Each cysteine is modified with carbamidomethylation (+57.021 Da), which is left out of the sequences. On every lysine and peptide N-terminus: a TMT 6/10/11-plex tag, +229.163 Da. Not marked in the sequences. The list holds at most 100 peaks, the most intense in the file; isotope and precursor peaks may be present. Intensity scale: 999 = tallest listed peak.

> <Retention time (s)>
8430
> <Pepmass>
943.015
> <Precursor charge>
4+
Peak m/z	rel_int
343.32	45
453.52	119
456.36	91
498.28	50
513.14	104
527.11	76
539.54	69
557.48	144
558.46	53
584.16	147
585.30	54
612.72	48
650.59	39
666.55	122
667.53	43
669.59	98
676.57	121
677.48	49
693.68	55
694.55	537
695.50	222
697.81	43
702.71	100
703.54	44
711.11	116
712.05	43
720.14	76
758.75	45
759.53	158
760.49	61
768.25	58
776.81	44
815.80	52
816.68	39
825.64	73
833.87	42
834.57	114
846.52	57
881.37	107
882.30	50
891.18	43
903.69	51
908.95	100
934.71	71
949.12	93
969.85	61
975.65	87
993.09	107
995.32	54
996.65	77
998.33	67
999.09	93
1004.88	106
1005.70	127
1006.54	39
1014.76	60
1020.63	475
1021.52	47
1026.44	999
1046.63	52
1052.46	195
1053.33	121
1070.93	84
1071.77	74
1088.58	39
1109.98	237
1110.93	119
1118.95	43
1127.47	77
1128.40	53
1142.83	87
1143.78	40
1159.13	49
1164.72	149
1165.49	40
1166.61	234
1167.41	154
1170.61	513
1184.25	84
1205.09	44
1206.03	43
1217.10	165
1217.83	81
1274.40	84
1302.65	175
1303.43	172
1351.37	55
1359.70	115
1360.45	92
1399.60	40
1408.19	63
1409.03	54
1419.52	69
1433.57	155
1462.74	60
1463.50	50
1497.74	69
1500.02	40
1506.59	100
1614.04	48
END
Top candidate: IITHPNFNGNTLDNDIMLIKLSSPATLN(+0.98)SR
Assignment confidence: low
Lower-ranked matches: IITHPNFN(+0.98)GNTLDNDIMLIKLSSPATLNSR (very low)
The peaks do not settle the modification site.
Ions assigned (top candidate): {"343.32": "b1", "453.52": "b6^2", "456.36": "b2", "539.54": "b3-18", "557.48": "b3", "558.46": "b3+i", "584.16": "b8^2", "666.55": "a4", "669.59": "b10^2", "676.57": "b4-18", "677.48": "b4-18+i", "694.55": "b4", "695.50": "b4+i", "702.71": "y11^2", "759.53": "y7", "760.49": "y7+i", "846.52": "y8", "881.37": "y14^2", "891.18": "b14^2", "908.95": "b20^3", "975.65": "b22^3", "995.32": "y16^2", "1046.63": "y10", "1052.46": "y17^2 or b7", "1070.93": "b17^2", "1109.98": "y18^2", "1166.61": "b8 or y19^2", "1217.10": "y20^2", "1302.65": "y22^2", "1359.70": "y23^2", "1500.02": "y12-17"}

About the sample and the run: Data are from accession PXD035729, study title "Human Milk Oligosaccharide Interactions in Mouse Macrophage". The origin of the sample is Mus musculus. Proteolysis was carried out with trypsin. Note that fragmentation was by CID. Expect fragment mass errors of up to 0.5 m/z.